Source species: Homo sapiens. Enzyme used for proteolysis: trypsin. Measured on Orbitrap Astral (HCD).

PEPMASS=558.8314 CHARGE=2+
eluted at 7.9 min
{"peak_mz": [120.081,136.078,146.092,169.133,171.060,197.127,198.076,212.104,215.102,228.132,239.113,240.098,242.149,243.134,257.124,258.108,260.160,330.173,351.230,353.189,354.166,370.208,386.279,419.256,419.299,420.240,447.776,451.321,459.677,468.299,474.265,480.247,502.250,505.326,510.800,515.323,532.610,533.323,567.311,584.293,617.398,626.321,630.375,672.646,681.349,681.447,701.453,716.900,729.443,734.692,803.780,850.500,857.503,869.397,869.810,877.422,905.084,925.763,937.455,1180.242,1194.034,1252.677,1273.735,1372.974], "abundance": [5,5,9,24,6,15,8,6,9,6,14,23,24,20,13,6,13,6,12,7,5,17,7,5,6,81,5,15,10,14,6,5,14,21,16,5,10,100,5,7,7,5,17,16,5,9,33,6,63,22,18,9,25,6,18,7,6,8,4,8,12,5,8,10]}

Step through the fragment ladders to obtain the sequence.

The precursor's neutral mass is 1115.648 Da, given m/z 558.8314 and charge 2+.

The b ladder begins at 1.007 (a proton) and is read from the N-terminus:
b1 420.240: +419.233 = D with the terminal +304.21
b2 533.323: +113.083 = L/I
b3 630.375: +97.052 = P
b4 729.443: +99.068 = V
b5 857.503: +128.060 = Q
From the last b ion up to MH+ less water: 241.14 = possibly L/I + Q

So far the sequence reads [TMTpro]-DLPVQ[gap 241.14], with masses in place of the unread parts. L stands for leucine or isoleucine, which have the same mass.

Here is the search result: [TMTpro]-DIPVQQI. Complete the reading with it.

Gap 241.14 -> QI (241.143)
Its calculated mass is 1115.651 Da, and the precursor gives 1115.648.

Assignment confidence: 0.95
Assignments:
242.149 → y2-H2O
243.134 → y2-NH3
260.160 → y2
370.208 → y3-H2O
420.240 → b1
505.326 → a2
533.323 → b2
567.311 → y5-NH3
630.375 → b3
701.453 → a4
729.443 → b4
857.503 → b5